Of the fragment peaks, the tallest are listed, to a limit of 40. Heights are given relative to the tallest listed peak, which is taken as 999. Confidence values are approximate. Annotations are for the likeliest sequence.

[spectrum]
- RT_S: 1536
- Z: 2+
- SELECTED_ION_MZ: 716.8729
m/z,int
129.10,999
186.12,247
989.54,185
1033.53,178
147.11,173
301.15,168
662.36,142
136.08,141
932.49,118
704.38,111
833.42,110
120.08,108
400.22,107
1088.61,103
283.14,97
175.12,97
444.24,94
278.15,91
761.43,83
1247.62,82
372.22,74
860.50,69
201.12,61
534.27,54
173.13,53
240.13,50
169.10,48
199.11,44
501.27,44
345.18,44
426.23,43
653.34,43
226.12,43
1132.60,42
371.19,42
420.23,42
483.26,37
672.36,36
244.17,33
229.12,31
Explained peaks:
mz,ion
129.10,y1-H2O
186.12,b2
1033.53,y10
147.11,y1
301.15,b3
932.49,y9
704.38,y7
833.42,y8
400.22,b4
283.14,b3-H2O
444.24,internal-KDVT
278.15,y2
1247.62,y12
372.22,a4
201.12,internal-VT
534.27,y5
173.13,internal-VT-CO
169.10,b2-NH3
501.27,b5
1132.60,y11
420.23,y4
483.26,b5-H2O
229.12,internal-VE
Ranked matches:
1. GKDVTVEGINAAMK (confidence 90%)
PTMs: none; Molecular formula: C60H105N17O21S; Error: -5.5 ppm; Backbone bonds with an ion: 10 of 13; Precursor neutral mass: 1431.731 Da; Residues whose order the peaks leave open: G1-K2, G8-I9

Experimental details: Proteins were subjected to digestion with trypsin. For these measurements the instrument was Q Exactive HF.